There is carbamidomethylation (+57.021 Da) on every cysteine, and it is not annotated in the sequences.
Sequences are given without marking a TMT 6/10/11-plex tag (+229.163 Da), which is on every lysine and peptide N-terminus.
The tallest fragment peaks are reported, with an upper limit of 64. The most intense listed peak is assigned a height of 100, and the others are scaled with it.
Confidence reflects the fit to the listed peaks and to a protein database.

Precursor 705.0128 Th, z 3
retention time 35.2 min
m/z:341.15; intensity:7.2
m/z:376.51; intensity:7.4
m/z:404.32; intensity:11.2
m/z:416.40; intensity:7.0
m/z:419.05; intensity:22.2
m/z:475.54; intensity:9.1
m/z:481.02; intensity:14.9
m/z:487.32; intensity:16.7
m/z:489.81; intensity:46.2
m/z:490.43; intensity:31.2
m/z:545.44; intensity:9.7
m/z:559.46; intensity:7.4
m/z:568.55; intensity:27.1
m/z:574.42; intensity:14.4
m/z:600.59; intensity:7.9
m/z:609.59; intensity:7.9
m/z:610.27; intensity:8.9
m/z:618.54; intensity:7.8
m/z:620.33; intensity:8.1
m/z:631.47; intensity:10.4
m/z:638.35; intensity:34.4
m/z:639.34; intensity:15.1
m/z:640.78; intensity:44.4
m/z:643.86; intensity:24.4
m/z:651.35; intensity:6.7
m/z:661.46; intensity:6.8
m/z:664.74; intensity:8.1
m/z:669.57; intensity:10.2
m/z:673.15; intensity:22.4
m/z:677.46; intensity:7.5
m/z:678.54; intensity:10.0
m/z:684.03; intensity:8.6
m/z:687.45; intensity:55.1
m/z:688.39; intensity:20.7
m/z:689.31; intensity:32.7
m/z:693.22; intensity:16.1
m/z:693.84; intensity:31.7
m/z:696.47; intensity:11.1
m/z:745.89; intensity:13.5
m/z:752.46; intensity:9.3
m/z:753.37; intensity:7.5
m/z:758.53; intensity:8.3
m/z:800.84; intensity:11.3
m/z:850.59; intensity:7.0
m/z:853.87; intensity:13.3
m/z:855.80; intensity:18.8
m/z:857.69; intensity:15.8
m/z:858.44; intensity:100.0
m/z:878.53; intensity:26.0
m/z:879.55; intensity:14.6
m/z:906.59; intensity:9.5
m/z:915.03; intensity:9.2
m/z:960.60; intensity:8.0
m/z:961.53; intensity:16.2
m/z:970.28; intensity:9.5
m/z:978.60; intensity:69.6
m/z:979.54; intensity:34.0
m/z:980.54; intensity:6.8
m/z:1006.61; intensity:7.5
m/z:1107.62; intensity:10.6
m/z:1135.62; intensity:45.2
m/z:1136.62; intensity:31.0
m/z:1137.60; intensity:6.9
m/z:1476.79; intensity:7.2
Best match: SVASGGW(kyn)QEPENPHTQR
Assignment confidence: strong
Could also be: nothing close
Molecular formula: C86[13C]4H138N27[15N]O31
Precursor error: -1.0 ppm
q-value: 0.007
Protein: Dynactin subunit 4 (Dctn4, Q8CBY8)
Order not fixed by the main ion series: S1-V2, G6-W7, P10-E11, P13-H14, T15-Q16
Fragment assignments: {"y8": 978.60, "y8(2+)": 489.81, "b9": 1135.62, "y5": 638.35, "y8 isotope": 979.54, "b9 isotope": 1136.62, "b9(2+)": 568.55, "b7": 878.53, "b14(2+)": 855.80, "b3": 487.32, "y5 isotope": 639.34, "y8-H2O(2+)": 481.02, "b7 isotope": 879.55, "b4": 574.42, "y3": 404.32, "y9": 1107.62, "b5": 631.47, "y9-H2O(2+)": 545.44, "b16(2+)": 970.28, "y6": 752.46, "y5-H2O": 620.33, "y8-H2O": 960.60, "y10(2+)": 618.54, "b8": 1006.61, "b9-H2O(2+)": 559.46, "a7": 850.59, "b2": 416.40}

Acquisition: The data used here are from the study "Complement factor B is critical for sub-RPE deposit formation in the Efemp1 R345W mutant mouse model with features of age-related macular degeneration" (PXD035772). In terms of species, the sample is from Mus musculus. The peptides come from proteins digested with trypsin. MS2 spectra: CID, acquired on Orbitrap Fusion Lumos. MS2 resolution: low (0.5 m/z tolerance).